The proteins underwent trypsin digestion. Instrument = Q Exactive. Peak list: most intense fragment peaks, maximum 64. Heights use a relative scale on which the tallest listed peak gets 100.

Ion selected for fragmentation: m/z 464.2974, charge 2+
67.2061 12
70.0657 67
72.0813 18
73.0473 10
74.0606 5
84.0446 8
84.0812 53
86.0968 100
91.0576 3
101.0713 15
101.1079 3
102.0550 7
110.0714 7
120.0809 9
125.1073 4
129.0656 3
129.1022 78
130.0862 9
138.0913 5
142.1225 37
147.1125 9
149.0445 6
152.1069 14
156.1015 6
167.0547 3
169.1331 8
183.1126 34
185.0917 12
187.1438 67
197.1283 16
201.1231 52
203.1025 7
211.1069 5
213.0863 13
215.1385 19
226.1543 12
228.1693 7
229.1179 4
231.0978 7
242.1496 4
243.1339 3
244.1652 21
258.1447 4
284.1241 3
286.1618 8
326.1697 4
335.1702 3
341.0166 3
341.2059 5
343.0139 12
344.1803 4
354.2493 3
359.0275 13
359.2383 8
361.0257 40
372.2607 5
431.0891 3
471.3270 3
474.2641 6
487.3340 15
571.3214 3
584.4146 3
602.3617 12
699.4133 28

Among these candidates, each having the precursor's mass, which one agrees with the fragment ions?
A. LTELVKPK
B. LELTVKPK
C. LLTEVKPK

Choice A (LTELVKPK). Matched b and y ions by option: 7 for A, 5 for B and 4 for C.

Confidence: 99%
Peak annotations:
mz,ion
70.0657,imm(P)
72.0813,imm(V)
74.0606,imm(T)
84.0446,imm(E-H2O)
84.0812,imm(K-NH3)
86.0968,imm(L/I)
101.1079,imm(K)
102.0550,imm(E)
129.1022,y(1)-H2O
130.0862,y(1)-NH3
147.1125,y(1)
187.1438,a(2)
197.1283,b(2)-H2O
215.1385,b(2)
226.1543,y(2)-H2O
244.1652,y(2)
326.1697,b(3)-H2O
344.1803,b(3)
354.2493,y(3)-H2O
372.2607,y(3)
471.3270,y(4)
584.4146,y(5)